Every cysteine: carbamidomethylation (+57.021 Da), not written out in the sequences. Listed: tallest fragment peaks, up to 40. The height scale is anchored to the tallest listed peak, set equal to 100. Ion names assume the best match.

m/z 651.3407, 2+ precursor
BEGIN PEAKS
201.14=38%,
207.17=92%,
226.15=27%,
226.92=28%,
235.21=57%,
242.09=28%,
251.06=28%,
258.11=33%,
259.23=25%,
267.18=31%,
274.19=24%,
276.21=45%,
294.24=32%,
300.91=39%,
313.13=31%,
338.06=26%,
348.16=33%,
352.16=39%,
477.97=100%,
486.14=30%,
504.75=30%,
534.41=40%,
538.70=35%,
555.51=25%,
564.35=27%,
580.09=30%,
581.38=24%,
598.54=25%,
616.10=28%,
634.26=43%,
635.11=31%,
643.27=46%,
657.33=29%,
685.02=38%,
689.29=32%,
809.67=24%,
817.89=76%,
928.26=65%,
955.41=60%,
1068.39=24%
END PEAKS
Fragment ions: 276.21: y2 | 477.97: y8^2 | 534.41: y9^2 | 616.10: y10^2 | 235.21: b2 | 348.16: b3 | 207.17: a2 | 657.33: a6
Top hit: AYIHEAIEVEK - very strong, 99%
Mass error: +0.4 ppm
Matched intensity: 28%
Bond coverage: 4 of 10
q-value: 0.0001
From protein: Uncharacterized protein YdeI (ydeI, P96666)
Location: 111-121
Neutral mass: 1300.667 Da

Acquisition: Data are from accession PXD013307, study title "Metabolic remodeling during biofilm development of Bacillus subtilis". This sample is of Bacillus subtilis subsp. subtilis NCIB 3610 = ATCC 6051 = DSM 10 origin. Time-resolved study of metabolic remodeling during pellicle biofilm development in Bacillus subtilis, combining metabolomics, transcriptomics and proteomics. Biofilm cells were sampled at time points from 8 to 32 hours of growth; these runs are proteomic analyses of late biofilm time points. Conditions of this sample: strain: NCIB 3610; material: pellicle biofilm cells; time: 32 h. Protease used: trypsin. Fragmentation was carried out by HCD. Fragment m/z values are accurate only to about 0.5.